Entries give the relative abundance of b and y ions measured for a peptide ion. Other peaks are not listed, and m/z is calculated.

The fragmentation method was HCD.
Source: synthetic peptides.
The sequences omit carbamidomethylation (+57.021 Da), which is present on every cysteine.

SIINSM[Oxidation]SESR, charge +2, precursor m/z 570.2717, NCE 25
175.119 [2] <y1>
201.123 [76] <b2>
262.151 [8] <y2>
314.207 [21] <b3>
356.650 [2] <y6++>
391.194 [3] <y3>
413.672 [6] <y7++>
428.250 [5] <b4>
470.214 [97] <y8++>
478.226 [12] <y4>
515.282 [2] <b5>
526.756 [4] <y9++>
625.261 [12] <y5>
712.293 [45] <y6>
826.336 [100] <y7>
939.420 [83] <y8>

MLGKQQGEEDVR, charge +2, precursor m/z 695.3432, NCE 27
175.119 [11] <y1>
245.132 [12] <b2>
274.187 [100] <y2>
302.153 [4] <b3>
389.214 [7] <y3>
430.248 [10] <b4>
518.257 [8] <y4>
544.770 [12] <y9++>
558.307 [18] <b5>
573.281 [61] <y10++>
629.823 [20] <y11++>
647.299 [4] <y5>
704.321 [29] <y6>
832.380 [30] <y7>
960.438 [48] <y8>
1001.472 [3] <b9>
1088.533 [3] <y9>
1116.499 [53] <b10>
1145.555 [29] <y10>
1215.567 [4] <b11>
1258.639 [2] <y11>

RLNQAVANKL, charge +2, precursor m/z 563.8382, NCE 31
132.102 [4] <y1>
260.197 [28] <y2>
292.169 [17] <b5++>
341.703 [6] <b6++>
374.240 [8] <y3>
377.222 [16] <b7++>
384.235 [4] <b3>
434.243 [6] <b8++>
445.277 [10] <y4>
498.291 [3] <b9++>
512.294 [14] <b4>
583.331 [46] <b5>
682.399 [94] <b6>
753.437 [87] <b7>
867.480 [100] <b8>
995.574 [5] <b9>

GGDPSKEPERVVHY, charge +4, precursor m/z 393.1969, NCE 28
115.050 [11] <b2>
182.081 [12] <y1>
230.077 [7] <b3>
319.140 [5] <y2>
337.193 [2] <y5++>
415.219 [4] <y10+++>
447.570 [100] <y11+++>
450.240 [17] <y7++>
485.912 [12] <y12+++>
504.920 [17] <y13+++>
514.762 [4] <y8++>
578.809 [7] <y9++>
622.325 [16] <y10++>
626.320 [2] <b12++>
670.852 [6] <y11++>
899.473 [4] <y7>
1028.516 [1] <y8>

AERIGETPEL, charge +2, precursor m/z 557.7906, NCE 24
132.102 [14] <y1>
201.087 [2] <b2>
261.145 [2] <y2>
357.188 [7] <b3>
358.197 [76] <y3>
379.196 [3] <b7++>
427.722 [14] <b8++>
459.245 [12] <y4>
470.272 [5] <b4>
492.243 [35] <b9++>
527.294 [3] <b5>
656.336 [21] <b6>
757.384 [100] <b7>
758.393 [30] <y7>
914.494 [3] <y8>
983.479 [31] <b9>

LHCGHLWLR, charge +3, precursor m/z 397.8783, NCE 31
175.119 [36] <y1>
251.150 [30] <b2>
288.203 [31] <y2>
294.187 [4] <y4++>
303.134 [11] <b5++>
359.676 [1] <b6++>
362.716 [23] <y5++>
391.227 [7] <y6++>
411.181 [3] <b3>
452.716 [1] <b7++>
468.202 [8] <b4>
471.242 [30] <y7++>
474.282 [100] <y3>
539.772 [20] <y8++>
587.366 [62] <y4>
605.261 [14] <b5>
718.345 [1] <b6>
724.425 [9] <y5>
781.447 [22] <y6>
941.477 [22] <y7>

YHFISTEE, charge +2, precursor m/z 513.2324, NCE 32
148.060 [90] <y1>
277.103 [4] <y2>
301.130 [79] <b2>
378.151 [1] <y3>
448.198 [100] <b3>
561.282 [27] <b4>
648.314 [7] <b5>
749.362 [7] <b6>
878.404 [6] <b7>

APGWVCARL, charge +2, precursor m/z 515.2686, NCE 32
169.097 [15] <b2>
226.119 [10] <b3>
288.203 [3] <y2>
359.240 [6] <y3>
402.713 [4] <y6++>
412.198 [5] <b4>
479.750 [93] <y8++>
511.266 [2] <b5>
519.271 [45] <y4>
618.339 [71] <y5>
804.419 [31] <y6>
861.440 [100] <y7>
958.493 [8] <y8>

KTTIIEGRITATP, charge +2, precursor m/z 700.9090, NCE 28
116.071 [26] <y1>
217.118 [16] <y2>
230.150 [13] <b2>
331.198 [5] <b3>
444.282 [10] <b4>
450.269 [1] <b8++>
506.811 [1] <b9++>
592.854 [17] <b11++>
643.377 [100] <b12++>
686.408 [5] <b6>
715.410 [18] <y7>
844.452 [23] <y8>
899.531 [1] <b8>
957.536 [32] <y9>
1012.615 [3] <b9>
1070.620 [10] <y10>
1113.663 [2] <b10>
1171.668 [21] <y11>
1184.700 [7] <b11>
1272.716 [15] <y12>
1285.747 [8] <b12>

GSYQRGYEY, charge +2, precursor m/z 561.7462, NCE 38
145.061 [14] <b2>
182.081 [100] <y1>
311.124 [2] <y2>
325.156 [7] <b6++>
436.183 [2] <b4>
471.209 [2] <b8++>
592.284 [23] <b5>
649.305 [25] <b6>
687.310 [23] <y5>
812.369 [31] <b7>
815.368 [48] <y6>
941.411 [42] <b8>
978.432 [36] <y7>

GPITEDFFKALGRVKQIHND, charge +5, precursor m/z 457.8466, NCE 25
134.045 [3] <y1>
155.081 [39] <b2>
248.088 [7] <y2>
268.166 [6] <b3>
369.213 [2] <b4>
385.147 [3] <y3>
417.570 [3] <y11+++>
427.230 [1] <y7++>
460.269 [5] <y12+++>
498.231 [2] <y4>
509.291 [11] <y13+++>
533.791 [33] <y9++>
558.314 [13] <y14+++>
590.333 [7] <y10++>
596.657 [47] <y15+++>
613.283 [2] <b6>
625.852 [16] <y11++>
639.671 [58] <y16+++>
673.353 [100] <y17+++>
689.899 [4] <y12++>
763.434 [3] <y13++>
836.968 [2] <y14++>
894.494 [3] <b16++>

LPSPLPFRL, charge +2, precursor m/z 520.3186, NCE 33
211.144 [30] <b2>
266.666 [4] <y4++>
298.176 [14] <b3>
323.208 [2] <y5++>
371.734 [37] <y6++>
395.229 [5] <b4>
415.250 [8] <y7++>
435.271 [2] <y3>
454.771 [2] <b8++>
463.777 [28] <y8++>
508.313 [2] <b5>
532.324 [85] <y4>
645.408 [12] <y5>
742.461 [100] <y6>
829.493 [76] <y7>
926.546 [21] <y8>

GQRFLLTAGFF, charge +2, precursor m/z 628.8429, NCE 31
166.086 [41] <y1>
186.087 [1] <b2>
313.155 [32] <y2>
342.188 [4] <b3>
370.176 [4] <y3>
408.740 [1] <b7++>
441.213 [2] <y4>
444.259 [2] <b8++>
472.769 [10] <b9++>
489.257 [3] <b4>
542.261 [2] <y5>
546.303 [3] <b10++>
602.341 [12] <b5>
655.345 [1] <y6>
715.425 [21] <b6>
816.473 [18] <b7>
887.510 [28] <b8>
944.531 [100] <b9>
1071.599 [2] <y9>
1091.600 [24] <b10>